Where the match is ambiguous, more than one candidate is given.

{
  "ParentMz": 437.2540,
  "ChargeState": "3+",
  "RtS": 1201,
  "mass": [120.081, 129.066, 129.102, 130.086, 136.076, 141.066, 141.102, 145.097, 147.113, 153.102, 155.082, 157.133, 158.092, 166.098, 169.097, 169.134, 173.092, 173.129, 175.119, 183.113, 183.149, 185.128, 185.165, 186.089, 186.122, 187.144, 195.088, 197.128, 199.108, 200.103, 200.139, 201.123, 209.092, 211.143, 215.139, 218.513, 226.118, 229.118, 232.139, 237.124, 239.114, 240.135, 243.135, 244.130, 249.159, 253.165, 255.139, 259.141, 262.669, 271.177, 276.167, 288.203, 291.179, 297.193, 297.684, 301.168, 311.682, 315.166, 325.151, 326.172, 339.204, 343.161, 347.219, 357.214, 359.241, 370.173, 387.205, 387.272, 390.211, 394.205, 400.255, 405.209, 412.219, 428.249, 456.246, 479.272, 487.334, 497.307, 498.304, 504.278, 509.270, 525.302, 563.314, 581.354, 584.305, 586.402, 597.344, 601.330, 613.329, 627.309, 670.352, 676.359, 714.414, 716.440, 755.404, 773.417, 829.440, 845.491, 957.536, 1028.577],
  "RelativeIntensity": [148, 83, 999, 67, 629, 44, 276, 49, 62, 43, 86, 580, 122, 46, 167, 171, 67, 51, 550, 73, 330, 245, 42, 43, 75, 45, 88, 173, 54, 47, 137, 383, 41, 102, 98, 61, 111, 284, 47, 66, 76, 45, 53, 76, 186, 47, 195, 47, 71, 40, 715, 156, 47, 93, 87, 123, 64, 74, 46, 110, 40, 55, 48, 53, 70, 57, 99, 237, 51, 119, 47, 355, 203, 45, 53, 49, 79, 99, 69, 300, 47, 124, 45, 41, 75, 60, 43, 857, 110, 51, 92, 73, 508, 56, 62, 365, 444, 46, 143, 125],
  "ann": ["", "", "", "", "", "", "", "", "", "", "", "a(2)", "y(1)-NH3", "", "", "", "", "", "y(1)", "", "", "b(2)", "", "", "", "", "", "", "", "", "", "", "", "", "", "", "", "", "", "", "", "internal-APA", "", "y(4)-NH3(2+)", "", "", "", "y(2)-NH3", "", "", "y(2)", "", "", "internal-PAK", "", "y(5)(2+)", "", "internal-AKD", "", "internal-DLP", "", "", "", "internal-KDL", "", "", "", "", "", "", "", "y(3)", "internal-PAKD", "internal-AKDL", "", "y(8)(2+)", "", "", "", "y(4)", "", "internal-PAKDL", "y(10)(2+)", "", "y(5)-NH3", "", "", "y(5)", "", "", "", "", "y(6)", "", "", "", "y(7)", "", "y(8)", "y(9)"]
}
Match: IAPAKDLPVETR (50%) or LAPAKDLPVETR (50%)
Precursor neutral mass: 1308.740 Da

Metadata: The sample: organism: Alternaria alternata; material: resting conidia. For digestion, trypsin was used. The instrument used was Q Exactive.